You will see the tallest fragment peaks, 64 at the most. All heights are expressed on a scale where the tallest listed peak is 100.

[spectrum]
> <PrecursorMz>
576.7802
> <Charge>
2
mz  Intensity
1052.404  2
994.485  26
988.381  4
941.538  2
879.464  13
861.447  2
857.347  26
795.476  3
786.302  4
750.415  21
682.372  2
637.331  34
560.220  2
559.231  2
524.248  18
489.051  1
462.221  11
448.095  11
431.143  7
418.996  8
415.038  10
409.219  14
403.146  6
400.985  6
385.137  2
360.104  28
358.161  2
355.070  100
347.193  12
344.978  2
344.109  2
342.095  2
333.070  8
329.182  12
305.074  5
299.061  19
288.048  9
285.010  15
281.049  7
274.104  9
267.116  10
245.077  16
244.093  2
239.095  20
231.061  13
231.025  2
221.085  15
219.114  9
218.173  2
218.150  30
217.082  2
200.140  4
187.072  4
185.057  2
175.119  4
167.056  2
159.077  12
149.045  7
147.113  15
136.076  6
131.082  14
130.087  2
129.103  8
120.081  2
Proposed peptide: SADELLN(deam)FSR
Confidence: confident
PTMs: deamidation on N7
Intensity explained: 27%
Cleavages seen: 7 of 9
Precursor neutral mass: 1151.546 Da
Order taken from the database: S1-A2, F8-S9
Ion assignments:
imm F: 120.081
a_2: 131.082
b_2: 159.077
y_1: 175.119
b_3: 274.104
int. DEL: 358.161
b_4-H2O: 385.137
b_4: 403.146
y_3: 409.219
y_4: 524.248
y_5: 637.331
y_6: 750.415
y_7-H2O: 861.447
y_7: 879.464
y_8: 994.485

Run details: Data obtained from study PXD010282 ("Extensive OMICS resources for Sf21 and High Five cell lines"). Species listed for the study: Spodoptera frugiperda and Trichoplusia ni. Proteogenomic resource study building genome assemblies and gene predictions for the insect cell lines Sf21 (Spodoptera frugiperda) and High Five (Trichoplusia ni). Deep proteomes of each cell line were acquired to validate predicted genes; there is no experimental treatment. The sample: strain: High Five; material: cells; extract: tryptic peptides, high pH reversed-phase prefractionated; method: MaxQuant Andromeda peak list, HCD FTMS. Proteolysis: trypsin. Fragment m/z values are singly charged equivalents where a charge could be assigned, and as recorded otherwise.